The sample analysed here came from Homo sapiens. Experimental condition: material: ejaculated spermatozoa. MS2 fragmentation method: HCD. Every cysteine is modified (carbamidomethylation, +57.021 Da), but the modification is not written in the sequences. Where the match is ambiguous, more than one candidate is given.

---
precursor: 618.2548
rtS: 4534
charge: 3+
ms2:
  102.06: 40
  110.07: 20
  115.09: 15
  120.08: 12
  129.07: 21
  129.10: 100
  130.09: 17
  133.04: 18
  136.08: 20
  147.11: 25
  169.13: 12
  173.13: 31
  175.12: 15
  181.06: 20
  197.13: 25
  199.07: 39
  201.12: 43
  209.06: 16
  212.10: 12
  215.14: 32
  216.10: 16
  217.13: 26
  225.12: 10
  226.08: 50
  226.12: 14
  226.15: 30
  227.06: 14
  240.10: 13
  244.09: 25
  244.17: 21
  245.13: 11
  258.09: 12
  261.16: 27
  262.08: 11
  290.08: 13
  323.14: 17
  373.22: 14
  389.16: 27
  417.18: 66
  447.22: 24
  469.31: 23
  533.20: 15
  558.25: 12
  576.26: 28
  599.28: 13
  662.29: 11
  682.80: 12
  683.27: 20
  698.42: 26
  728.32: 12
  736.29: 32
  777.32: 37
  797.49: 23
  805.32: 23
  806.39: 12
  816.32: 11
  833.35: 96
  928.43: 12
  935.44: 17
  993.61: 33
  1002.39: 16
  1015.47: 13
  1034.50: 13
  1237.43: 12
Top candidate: ENPFKCEDPCEGENK
Confidence in the match: 0.99
Other candidates: nothing close
Chemical formula: C75H113N21O30S2
Monoisotopic mass: 1851.7404 Da
Precursor mass error: +1.2 ppm
Bonds covered: 9 of 14
From protein: A-kinase anchor protein 4 (AKAP4, Q5JQC9)
Position in protein: 640-654
Protein's organism: Homo sapiens
Residues the ladder does not order: E1-N2, P3-F4, C6-D8, G12-E13
Peak assignments:
a1 102.06
F immonium 120.08
y1-H2O 129.10
y1-NH3 130.09
C(cam) immonium 133.04
y1 147.11
a2 216.10
b2-H2O 226.08
b2-NH3 227.06
b2 244.09
y2 261.16
b3-H2O 323.14
internal PFK 373.22
y7(2+) 417.18
y4 447.22
internal KCED 533.20
y5-H2O 558.25
y5 576.26
b5-NH3 599.28
y11(2+) 683.27
y6 736.29
internal PFKCED 777.32
y7-NH3 816.32
y7 833.35
b8-H2O 1002.39
y10 1237.43